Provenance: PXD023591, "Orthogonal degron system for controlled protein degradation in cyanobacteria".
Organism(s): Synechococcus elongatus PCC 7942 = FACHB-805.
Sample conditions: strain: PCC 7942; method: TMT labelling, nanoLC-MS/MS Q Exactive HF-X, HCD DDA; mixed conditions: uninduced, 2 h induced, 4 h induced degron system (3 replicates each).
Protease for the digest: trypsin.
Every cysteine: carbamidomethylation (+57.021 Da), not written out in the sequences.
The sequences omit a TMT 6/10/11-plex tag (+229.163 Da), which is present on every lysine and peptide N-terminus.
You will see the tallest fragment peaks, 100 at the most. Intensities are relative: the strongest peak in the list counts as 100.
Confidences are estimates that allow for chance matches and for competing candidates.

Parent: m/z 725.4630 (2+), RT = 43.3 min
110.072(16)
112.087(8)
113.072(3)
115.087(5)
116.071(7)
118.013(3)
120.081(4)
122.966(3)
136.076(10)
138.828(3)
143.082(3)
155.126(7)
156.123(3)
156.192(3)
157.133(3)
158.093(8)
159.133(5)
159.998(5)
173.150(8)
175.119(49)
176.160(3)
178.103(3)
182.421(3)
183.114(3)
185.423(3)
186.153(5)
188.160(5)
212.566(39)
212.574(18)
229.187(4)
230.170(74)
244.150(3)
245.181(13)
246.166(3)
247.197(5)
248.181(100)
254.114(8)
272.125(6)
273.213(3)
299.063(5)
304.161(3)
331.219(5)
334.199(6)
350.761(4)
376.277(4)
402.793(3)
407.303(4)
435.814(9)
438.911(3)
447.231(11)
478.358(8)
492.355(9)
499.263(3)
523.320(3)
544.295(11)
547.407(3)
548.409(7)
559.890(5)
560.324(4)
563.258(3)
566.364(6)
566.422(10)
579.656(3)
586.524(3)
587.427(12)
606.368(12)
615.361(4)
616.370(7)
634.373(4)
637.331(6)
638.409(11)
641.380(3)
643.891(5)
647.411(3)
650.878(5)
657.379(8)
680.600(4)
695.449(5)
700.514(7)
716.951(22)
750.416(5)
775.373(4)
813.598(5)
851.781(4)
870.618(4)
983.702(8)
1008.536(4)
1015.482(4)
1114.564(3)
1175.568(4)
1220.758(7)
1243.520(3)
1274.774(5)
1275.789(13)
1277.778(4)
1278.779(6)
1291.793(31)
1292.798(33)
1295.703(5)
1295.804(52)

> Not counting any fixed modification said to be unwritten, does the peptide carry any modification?
Nope.

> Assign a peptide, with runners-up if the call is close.
1. KLIGLYER [99%]

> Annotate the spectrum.
R-17 immonium at 112.087, Y immonium at 136.076, y(1)-17 at 158.093, y(1) at 175.119, tag ion at 230.170, y(2) at 304.161, b(4)^2 at 435.814, b(5)^2 at 492.355, b(1) at 587.427, y(5) at 637.331, b(7)^2 at 638.409, b(2) at 700.514, parent-17^2 at 716.951, y(6) at 750.416, b(3) at 813.598, b(4) at 870.618, b(5) at 983.702

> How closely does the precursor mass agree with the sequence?
The m/z should be 725.4633 in theory, so the error is -0.4 ppm.

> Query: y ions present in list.
y1, y2, y5 and y6.

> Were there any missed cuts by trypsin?
1, located after K1.

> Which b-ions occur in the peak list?
b1, b2, b3, b4, b5 and b7.